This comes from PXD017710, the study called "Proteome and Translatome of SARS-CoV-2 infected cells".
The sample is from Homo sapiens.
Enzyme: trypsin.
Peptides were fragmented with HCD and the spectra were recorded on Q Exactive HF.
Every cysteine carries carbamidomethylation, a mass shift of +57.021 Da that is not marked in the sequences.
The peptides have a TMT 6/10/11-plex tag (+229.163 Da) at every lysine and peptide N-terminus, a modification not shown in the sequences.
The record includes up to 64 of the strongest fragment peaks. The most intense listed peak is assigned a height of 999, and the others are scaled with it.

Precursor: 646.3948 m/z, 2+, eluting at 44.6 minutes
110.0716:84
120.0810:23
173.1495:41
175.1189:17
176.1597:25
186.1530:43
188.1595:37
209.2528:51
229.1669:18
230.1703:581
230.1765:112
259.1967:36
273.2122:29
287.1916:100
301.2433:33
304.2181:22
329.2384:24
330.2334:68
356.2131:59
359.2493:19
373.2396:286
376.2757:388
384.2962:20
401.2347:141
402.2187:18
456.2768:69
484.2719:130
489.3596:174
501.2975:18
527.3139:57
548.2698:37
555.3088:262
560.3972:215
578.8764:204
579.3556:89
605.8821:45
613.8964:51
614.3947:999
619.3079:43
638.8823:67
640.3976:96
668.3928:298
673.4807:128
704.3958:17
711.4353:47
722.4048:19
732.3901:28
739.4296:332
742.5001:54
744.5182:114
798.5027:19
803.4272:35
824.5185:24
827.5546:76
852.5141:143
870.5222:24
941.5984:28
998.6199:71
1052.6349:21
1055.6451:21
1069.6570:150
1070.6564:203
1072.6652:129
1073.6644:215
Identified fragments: y1 +K 376.28 | y2 +I 489.36 | y3 +A 560.40 | y4 +L 673.48 | y5 +A 744.52 | b1 +G 287.19 | b2 +N 401.23 | b3 +M[+15.9949] 548.27 | b4 +A 619.31 | b5 +L 732.39 | b6 +A 803.43 | y1-NH3 359.25 | y6-CH4SO 827.55 | y7-CH4SO 941.60 | b3-CH4SO 484.27 | b4-CH4SO 555.31 | b5-CH4SO 668.39 | b6-CH4SO 739.43 | b7-CH4SO 852.51 | a1 259.20 | a2 373.24 | a5 704.40 | precursor-CH4SO^2 614.39 | cleaved tag 230.17
Suggested sequence: GNM[+15.9949]ALAIK
Probability correct: 99%
Formula: C51[13C]8H104N12[15N]2O15S | Bonds covered: 7 of 7 | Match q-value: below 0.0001 | From protein: Hydroxysteroid dehydrogenase-like protein 2 (HSDL2, Q6YN16) | Observed mass: 1290.775 Da | Stretches of unproven order: none